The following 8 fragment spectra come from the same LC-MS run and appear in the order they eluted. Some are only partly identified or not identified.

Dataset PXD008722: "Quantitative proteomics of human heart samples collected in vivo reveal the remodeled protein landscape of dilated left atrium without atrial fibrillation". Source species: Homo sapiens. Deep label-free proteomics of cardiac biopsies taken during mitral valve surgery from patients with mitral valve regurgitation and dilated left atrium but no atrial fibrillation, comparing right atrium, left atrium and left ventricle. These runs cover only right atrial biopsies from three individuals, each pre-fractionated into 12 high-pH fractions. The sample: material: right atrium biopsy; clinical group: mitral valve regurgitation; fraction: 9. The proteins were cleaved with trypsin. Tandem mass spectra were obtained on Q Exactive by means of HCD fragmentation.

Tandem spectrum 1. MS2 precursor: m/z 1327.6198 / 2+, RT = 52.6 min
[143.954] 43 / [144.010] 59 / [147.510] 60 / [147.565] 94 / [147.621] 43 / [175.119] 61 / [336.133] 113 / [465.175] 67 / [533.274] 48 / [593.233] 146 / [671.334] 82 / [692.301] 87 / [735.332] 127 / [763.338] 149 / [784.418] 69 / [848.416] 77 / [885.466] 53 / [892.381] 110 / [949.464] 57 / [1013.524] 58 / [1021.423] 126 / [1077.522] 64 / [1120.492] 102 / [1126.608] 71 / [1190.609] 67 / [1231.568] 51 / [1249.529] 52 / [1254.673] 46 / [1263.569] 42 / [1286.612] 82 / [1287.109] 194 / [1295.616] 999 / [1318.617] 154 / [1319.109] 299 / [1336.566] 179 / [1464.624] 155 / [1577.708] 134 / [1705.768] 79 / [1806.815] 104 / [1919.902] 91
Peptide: KKM(+15.99)ESDLTQLQSEVEEAVQ(+0.98)EC(+57.02)R
How sure: fairly confident
Could also be: none in contention
Modifications: oxidation on M3, deamidation on Q19 and carbamidomethylation on C21 | Monoisotopic mass: 2653.2211 Da
Identified fragments:
[143.954] 43 <?> / [144.010] 59 <?> / [147.510] 60 <?> / [147.565] 94 <?> / [147.621] 43 <?> / [175.119] 61 <y1+> / [336.133] 113 <?> / [465.175] 67 <?> / [533.274] 48 <b4+> / [593.233] 146 <y4+> / [671.334] 82 <b6-CH4SO+> / [692.301] 87 <y5+> / [735.332] 127 <b6+> / [763.338] 149 <y6+> / [784.418] 69 <b7-CH4SO+> / [848.416] 77 <b7+> / [885.466] 53 <b8-CH4SO+> / [892.381] 110 <y7+> / [949.464] 57 <b8+> / [1013.524] 58 <b9-CH4SO+> / [1021.423] 126 <y8+> / [1077.522] 64 <b9+> / [1120.492] 102 <y9+> / [1126.608] 71 <b10-CH4SO+> / [1190.609] 67 <b10+> / [1231.568] 51 <y21-CH4SO++> / [1249.529] 52 <y10+> / [1254.673] 46 <b11-CH4SO+> / [1263.569] 42 <y21++> / [1286.612] 82 <?> / [1287.109] 194 <?> / [1295.616] 999 <p-CH4SO++> / [1318.617] 154 <p-H2O++> / [1319.109] 299 <p-NH3++> / [1336.566] 179 <y11+> / [1464.624] 155 <y12+> / [1577.708] 134 <y13+> / [1705.768] 79 <y14+> / [1806.815] 104 <y15+> / [1919.902] 91 <y16+>

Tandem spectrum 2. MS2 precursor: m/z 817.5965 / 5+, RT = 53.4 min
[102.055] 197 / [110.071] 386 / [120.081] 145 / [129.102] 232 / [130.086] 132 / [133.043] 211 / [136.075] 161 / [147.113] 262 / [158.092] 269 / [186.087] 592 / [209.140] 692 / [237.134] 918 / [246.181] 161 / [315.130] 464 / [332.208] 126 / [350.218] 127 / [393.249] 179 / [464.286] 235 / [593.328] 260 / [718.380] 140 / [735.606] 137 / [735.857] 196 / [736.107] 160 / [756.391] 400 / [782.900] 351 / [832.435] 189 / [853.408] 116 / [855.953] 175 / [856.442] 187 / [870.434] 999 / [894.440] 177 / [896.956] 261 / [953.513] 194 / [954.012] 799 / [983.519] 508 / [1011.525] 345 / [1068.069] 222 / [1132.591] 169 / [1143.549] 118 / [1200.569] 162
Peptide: HVLATLGERLTEDEVEKLM(+15.99)AGQEDSNGC(+57.02)INYEAFVK as its M+2 isotope
How sure: fairly confident
Could also be: HVLATLGERLTEDEVEKLM(+15.99)AGQEDSN(+0.98)GC(+57.02)INYEAFVK as its M+1 isotope (doubtful)
Modifications: oxidation on M19 and carbamidomethylation on C28 | Monoisotopic mass: 4080.9409 Da
Identified fragments, taking the likeliest candidate:
[102.055] 197 <E immonium> / [110.071] 386 <H immonium> / [120.081] 145 <F immonium> / [129.102] 232 <y1-H2O+> / [130.086] 132 <y1-NH3+> / [133.043] 211 <C(cam) immonium> / [136.075] 161 <Y immonium> / [147.113] 262 <y1+> / [158.092] 269 <int GQ-CO> / [186.087] 592 <int GQ> / [209.140] 692 <a2+> / [237.134] 918 <b2+> / [246.181] 161 <y2+> / [315.130] 464 <int GQE> / [332.208] 126 <b3-H2O+> / [350.218] 127 <b3+> / [393.249] 179 <y3+> / [464.286] 235 <y4+> / [593.328] 260 <y5+> / [718.380] 140 <b13++> / [735.606] 137 <?> / [735.857] 196 <?> / [736.107] 160 <?> / [756.391] 400 <y6+> / [782.900] 351 <b14++> / [832.435] 189 <b15++> / [853.408] 116 <y7-NH3+> / [855.953] 175 <?> / [856.442] 187 <?> / [870.434] 999 <y7+> / [894.440] 177 <b24+++> / [896.956] 261 <b16++> / [953.513] 194 <?> / [954.012] 799 <?> / [983.519] 508 <y8+> / [1011.525] 345 <?> / [1068.069] 222 <?> / [1132.591] 169 <?> / [1143.549] 118 <y9+> / [1200.569] 162 <y10+>

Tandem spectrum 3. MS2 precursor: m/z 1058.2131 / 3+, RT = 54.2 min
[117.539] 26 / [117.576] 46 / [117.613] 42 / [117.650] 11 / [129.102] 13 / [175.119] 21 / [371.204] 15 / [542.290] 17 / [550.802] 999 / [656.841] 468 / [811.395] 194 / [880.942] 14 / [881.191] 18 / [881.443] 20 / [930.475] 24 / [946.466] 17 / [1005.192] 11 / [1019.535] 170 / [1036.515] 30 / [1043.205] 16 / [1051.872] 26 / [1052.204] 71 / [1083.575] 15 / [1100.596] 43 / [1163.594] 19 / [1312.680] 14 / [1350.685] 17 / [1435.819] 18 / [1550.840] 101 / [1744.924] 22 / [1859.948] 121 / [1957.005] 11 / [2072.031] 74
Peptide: DVRTPLAVELEVLDGHDPDPGRLLC(+57.02)QTR as its M+1 isotope
How sure: fairly confident
Could also be: none in contention
Modifications: carbamidomethylation on C25 | Monoisotopic mass: 3170.6142 Da
Identified fragments:
[117.539] 26 <?> / [117.576] 46 <?> / [117.613] 42 <?> / [117.650] 11 <?> / [129.102] 13 <?> / [175.119] 21 <y1+> / [371.204] 15 <b3+> / [542.290] 17 <y9-NH3++> / [550.802] 999 <y9++> / [656.841] 468 <y11++> / [811.395] 194 <y14++> / [880.942] 14 <?> / [881.191] 18 <?> / [881.443] 20 <?> / [930.475] 24 <b17++> / [946.466] 17 <?> / [1005.192] 11 <?> / [1019.535] 170 <y27+++> / [1036.515] 30 <b19++> / [1043.205] 16 <?> / [1051.872] 26 <p-H2O+++> / [1052.204] 71 <p-NH3+++> / [1083.575] 15 <y9-NH3+> / [1100.596] 43 <y9+> / [1163.594] 19 <?> / [1312.680] 14 <y11+> / [1350.685] 17 <y24++> / [1435.819] 18 <b13+> / [1550.840] 101 <b14+> / [1744.924] 22 <b16+> / [1859.948] 121 <b17+> / [1957.005] 11 <b18+> / [2072.031] 74 <b19+>

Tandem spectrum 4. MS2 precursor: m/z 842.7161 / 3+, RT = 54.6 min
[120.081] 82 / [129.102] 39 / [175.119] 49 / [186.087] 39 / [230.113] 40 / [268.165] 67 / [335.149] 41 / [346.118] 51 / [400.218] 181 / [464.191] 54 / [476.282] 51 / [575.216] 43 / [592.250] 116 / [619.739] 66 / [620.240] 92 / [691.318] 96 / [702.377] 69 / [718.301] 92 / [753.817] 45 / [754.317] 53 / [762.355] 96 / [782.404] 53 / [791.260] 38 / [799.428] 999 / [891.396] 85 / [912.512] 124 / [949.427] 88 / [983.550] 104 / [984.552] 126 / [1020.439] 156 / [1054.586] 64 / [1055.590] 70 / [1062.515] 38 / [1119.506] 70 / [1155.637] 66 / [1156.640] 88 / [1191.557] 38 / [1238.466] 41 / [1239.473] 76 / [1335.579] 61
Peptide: KM(+15.99)ESDLTQLQ(+0.98)SEVEEAVQEC(+57.02)R
How sure: confident
Could also be: none in contention
Modifications: oxidation on M2, deamidation on Q10 and carbamidomethylation on C20 | Monoisotopic mass: 2525.1261 Da
Identified fragments:
[120.081] 82 <?> / [129.102] 39 <?> / [175.119] 49 <y1+> / [186.087] 39 <?> / [230.113] 40 <?> / [268.165] 67 <?> / [335.149] 41 <y2+> / [346.118] 51 <?> / [400.218] 181 <?> / [464.191] 54 <y3+> / [476.282] 51 <?> / [575.216] 43 <?> / [592.250] 116 <y4+> / [619.739] 66 <?> / [620.240] 92 <?> / [691.318] 96 <y5+> / [702.377] 69 <?> / [718.301] 92 <?> / [753.817] 45 <?> / [754.317] 53 <?> / [762.355] 96 <y6+> / [782.404] 53 <?> / [791.260] 38 <?> / [799.428] 999 <?> / [891.396] 85 <y7+> / [912.512] 124 <?> / [949.427] 88 <b8+> / [983.550] 104 <?> / [984.552] 126 <?> / [1020.439] 156 <y8+> / [1054.586] 64 <?> / [1055.590] 70 <?> / [1062.515] 38 <b9+> / [1119.506] 70 <y9+> / [1155.637] 66 <?> / [1156.640] 88 <?> / [1191.557] 38 <b10+> / [1238.466] 41 <?> / [1239.473] 76 <?> / [1335.579] 61 <y11+>

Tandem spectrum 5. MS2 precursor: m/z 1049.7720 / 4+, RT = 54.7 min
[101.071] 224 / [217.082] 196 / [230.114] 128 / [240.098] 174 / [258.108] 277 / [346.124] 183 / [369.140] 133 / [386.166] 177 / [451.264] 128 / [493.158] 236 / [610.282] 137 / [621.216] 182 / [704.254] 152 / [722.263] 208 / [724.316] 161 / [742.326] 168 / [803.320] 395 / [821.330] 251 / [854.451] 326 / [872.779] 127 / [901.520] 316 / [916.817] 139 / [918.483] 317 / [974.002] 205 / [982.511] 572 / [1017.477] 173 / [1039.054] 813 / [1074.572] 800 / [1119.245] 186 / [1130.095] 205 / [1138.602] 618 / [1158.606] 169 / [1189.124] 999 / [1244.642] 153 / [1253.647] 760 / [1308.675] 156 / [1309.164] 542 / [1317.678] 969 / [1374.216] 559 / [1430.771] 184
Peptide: SEEM(+15.99)QTVQQEQLLQETQALQQSFLSEKDSLLQRER as its M+2 isotope
How sure: confident
Could also be: none in contention
Modifications: oxidation on M4 | Monoisotopic mass: 4193.0546 Da
Identified fragments:
[101.071] 224 <Q immonium> / [217.082] 196 <b2+> / [230.114] 128 <int QT> / [240.098] 174 <int QE-H2O> / [258.108] 277 <int QE> / [346.124] 183 <b3+> / [369.140] 133 <?> / [386.166] 177 <int QQE> / [451.264] 128 <y7++> / [493.158] 236 <b4+> / [610.282] 137 <?> / [621.216] 182 <b5+> / [704.254] 152 <b6-H2O+> / [722.263] 208 <b6+> / [724.316] 161 <?> / [742.326] 168 <?> / [803.320] 395 <b7-H2O+> / [821.330] 251 <b7+> / [854.451] 326 <y14++> / [872.779] 127 <?> / [901.520] 316 <y7+> / [916.817] 139 <?> / [918.483] 317 <y15++> / [974.002] 205 <y16-NH3++> / [982.511] 572 <y16++> / [1017.477] 173 <?> / [1039.054] 813 <y17++> / [1074.572] 800 <y18++> / [1119.245] 186 <?> / [1130.095] 205 <y19-NH3++> / [1138.602] 618 <y19++> / [1158.606] 169 <?> / [1189.124] 999 <y20++> / [1244.642] 153 <y21-H2O++> / [1253.647] 760 <y21++> / [1308.675] 156 <y22-H2O++> / [1309.164] 542 <y22-NH3++> / [1317.678] 969 <y22++> / [1374.216] 559 <y23++> / [1430.771] 184 <y24++>

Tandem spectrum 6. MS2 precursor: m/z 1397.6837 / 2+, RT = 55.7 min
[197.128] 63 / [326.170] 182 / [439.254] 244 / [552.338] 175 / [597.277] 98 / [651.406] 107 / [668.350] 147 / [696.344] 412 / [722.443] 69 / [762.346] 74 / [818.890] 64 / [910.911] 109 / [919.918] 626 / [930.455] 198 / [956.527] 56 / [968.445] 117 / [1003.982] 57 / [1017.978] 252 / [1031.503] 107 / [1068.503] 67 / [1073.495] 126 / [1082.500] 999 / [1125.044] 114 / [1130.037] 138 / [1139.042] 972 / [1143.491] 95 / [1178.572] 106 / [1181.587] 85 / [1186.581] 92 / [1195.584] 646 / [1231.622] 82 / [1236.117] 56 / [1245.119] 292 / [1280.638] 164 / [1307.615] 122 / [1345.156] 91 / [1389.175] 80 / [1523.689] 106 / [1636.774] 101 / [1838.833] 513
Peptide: YRSW(+3.99)VPHTFESELSDPVELLVAES
How sure: fairly confident
Could also be: none in contention
Modifications: oxidation to kynurenine on W4 | Monoisotopic mass: 2793.3497 Da
Identified fragments:
[197.128] 63 <int VP> / [326.170] 182 <int PVE> / [439.254] 244 <int PVEL> / [552.338] 175 <int PVELL> / [597.277] 98 <b4+> / [651.406] 107 <int PVELLV> / [668.350] 147 <a5+> / [696.344] 412 <b5+> / [722.443] 69 <?> / [762.346] 74 <b12++> / [818.890] 64 <b13++> / [910.911] 109 <b15-H2O++> / [919.918] 626 <b15++> / [930.455] 198 <b7+> / [956.527] 56 <y9+> / [968.445] 117 <b16++> / [1003.982] 57 <?> / [1017.978] 252 <b17++> / [1031.503] 107 <b8+> / [1068.503] 67 <?> / [1073.495] 126 <b18-H2O++> / [1082.500] 999 <b18++> / [1125.044] 114 <?> / [1130.037] 138 <b19-H2O++> / [1139.042] 972 <b19++> / [1143.491] 95 <?> / [1178.572] 106 <b9+> / [1181.587] 85 <?> / [1186.581] 92 <b20-H2O++> / [1195.584] 646 <b20++> / [1231.622] 82 <?> / [1236.117] 56 <b21-H2O++> / [1245.119] 292 <b21++> / [1280.638] 164 <b22++> / [1307.615] 122 <b10+> / [1345.156] 91 <b23++> / [1389.175] 80 <p-NH3++> / [1523.689] 106 <b12+> / [1636.774] 101 <b13+> / [1838.833] 513 <b15+>

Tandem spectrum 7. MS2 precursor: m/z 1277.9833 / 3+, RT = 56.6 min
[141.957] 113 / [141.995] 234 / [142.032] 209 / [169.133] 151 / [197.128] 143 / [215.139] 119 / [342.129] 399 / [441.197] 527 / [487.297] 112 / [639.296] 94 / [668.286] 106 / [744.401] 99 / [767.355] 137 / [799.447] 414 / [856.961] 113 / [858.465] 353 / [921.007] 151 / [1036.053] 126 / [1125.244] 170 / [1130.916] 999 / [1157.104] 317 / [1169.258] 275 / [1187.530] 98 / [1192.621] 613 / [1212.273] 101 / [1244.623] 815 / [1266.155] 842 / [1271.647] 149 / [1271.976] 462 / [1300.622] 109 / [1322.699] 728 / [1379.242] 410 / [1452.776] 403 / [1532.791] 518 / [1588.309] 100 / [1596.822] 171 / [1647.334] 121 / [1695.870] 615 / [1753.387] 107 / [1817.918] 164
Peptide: VPEDPTQC(+57.02)FLLFANQTEKDIILREDLEELQAR as its M+1 isotope
How sure: confident
Could also be: none in contention
Modifications: carbamidomethylation on C8 | Monoisotopic mass: 3829.9197 Da
Identified fragments:
[141.957] 113 <?> / [141.995] 234 <?> / [142.032] 209 <?> / [169.133] 151 <a2+> / [197.128] 143 <b2+> / [215.139] 119 <?> / [342.129] 399 <int PED> / [441.197] 527 <b4+> / [487.297] 112 <y4+> / [639.296] 94 <b6+> / [668.286] 106 <int PEDPTQ> / [744.401] 99 <?> / [767.355] 137 <b7+> / [799.447] 414 <y13++> / [856.961] 113 <y14++> / [858.465] 353 <y7+> / [921.007] 151 <y15++> / [1036.053] 126 <y17++> / [1125.244] 170 <?> / [1130.916] 999 <?> / [1157.104] 317 <y19++> / [1169.258] 275 <y29+++> / [1187.530] 98 <b10+> / [1192.621] 613 <y20++> / [1212.273] 101 <y30+++> / [1244.623] 815 <y31+++> / [1266.155] 842 <y21++> / [1271.647] 149 <p-H2O+++> / [1271.976] 462 <p-NH3+++> / [1300.622] 109 <b11+> / [1322.699] 728 <y22++> / [1379.242] 410 <y23++> / [1452.776] 403 <y24++> / [1532.791] 518 <y25++> / [1588.309] 100 <y26-NH3++> / [1596.822] 171 <y26++> / [1647.334] 121 <y27++> / [1695.870] 615 <y28++> / [1753.387] 107 <y29++> / [1817.918] 164 <y30++>

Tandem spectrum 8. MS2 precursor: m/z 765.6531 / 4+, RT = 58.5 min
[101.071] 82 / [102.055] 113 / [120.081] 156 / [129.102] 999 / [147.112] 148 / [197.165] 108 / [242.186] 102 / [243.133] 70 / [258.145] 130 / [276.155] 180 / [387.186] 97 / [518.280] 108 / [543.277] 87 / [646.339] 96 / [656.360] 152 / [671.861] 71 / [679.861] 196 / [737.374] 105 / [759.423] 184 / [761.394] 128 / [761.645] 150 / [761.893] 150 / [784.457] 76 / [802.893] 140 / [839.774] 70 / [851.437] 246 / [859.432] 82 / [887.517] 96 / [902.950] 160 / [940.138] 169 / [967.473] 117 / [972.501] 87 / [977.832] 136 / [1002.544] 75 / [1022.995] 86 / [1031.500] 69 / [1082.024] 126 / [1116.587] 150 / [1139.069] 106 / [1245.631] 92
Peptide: VVGW(+31.99)RSGVEKDLDEVLQTHSVFVNVSK
How sure: doubtful
Could also be: none in contention
Identified fragments:
[101.071] 82 <Q immonium> / [102.055] 113 <E immonium> / [120.081] 156 <F immonium> / [129.102] 999 <y1-H2O+> / [147.112] 148 <y1+> / [197.165] 108 <?> / [242.186] 102 <?> / [243.133] 70 <?> / [258.145] 130 <?> / [276.155] 180 <?> / [387.186] 97 <?> / [518.280] 108 <?> / [543.277] 87 <?> / [646.339] 96 <?> / [656.360] 152 <?> / [671.861] 71 <?> / [679.861] 196 <b12++> / [737.374] 105 <b13++> / [759.423] 184 <?> / [761.394] 128 <p-NH3++++> / [761.645] 150 <p-NH3++++ isotope> / [761.893] 150 <p-NH3++++ 2nd isotope> / [784.457] 76 <?> / [802.893] 140 <?> / [839.774] 70 <?> / [851.437] 246 <b15++> / [859.432] 82 <?> / [887.517] 96 <?> / [902.950] 160 <?> / [940.138] 169 <?> / [967.473] 117 <?> / [972.501] 87 <?> / [977.832] 136 <?> / [1002.544] 75 <?> / [1022.995] 86 <?> / [1031.500] 69 <?> / [1082.024] 126 <?> / [1116.587] 150 <?> / [1139.069] 106 <?> / [1245.631] 92 <b11+>